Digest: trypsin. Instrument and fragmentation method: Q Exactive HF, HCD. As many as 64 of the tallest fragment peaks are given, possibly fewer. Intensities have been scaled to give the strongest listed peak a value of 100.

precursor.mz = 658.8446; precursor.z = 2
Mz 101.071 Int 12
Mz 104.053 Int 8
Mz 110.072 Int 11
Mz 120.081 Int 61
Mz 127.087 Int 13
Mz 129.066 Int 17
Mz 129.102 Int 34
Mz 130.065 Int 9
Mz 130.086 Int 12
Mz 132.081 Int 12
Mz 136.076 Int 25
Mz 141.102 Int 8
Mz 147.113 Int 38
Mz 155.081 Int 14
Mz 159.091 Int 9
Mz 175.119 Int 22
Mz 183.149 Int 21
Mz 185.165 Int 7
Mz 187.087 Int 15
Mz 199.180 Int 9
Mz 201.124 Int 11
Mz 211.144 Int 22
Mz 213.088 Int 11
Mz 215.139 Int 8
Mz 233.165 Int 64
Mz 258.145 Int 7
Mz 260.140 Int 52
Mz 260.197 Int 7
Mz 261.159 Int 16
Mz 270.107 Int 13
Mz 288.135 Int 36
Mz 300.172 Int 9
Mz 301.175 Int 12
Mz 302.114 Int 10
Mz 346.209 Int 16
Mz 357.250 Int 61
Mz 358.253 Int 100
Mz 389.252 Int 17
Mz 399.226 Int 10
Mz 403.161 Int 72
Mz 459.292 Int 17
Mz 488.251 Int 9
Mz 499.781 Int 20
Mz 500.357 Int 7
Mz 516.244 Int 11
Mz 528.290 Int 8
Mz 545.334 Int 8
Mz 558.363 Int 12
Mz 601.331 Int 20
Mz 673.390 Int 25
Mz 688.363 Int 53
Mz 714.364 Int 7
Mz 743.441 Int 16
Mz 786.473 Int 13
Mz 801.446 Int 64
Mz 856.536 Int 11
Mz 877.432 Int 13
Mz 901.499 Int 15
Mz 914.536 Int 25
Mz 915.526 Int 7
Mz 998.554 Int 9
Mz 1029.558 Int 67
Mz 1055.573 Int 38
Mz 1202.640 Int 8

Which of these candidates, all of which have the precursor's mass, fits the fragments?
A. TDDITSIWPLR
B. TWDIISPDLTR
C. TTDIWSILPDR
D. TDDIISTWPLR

B, TWDIISPDLTR.

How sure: 99%
Explained peaks: 159.09 imm(W), 175.12 y1, 260.14 a2, 288.14 b2, 389.25 y3, 403.16 b3, 488.25 a4, 516.24 b4, 601.33 y5, 688.36 y6, 801.45 y7, 914.54 y8, 1029.56 y9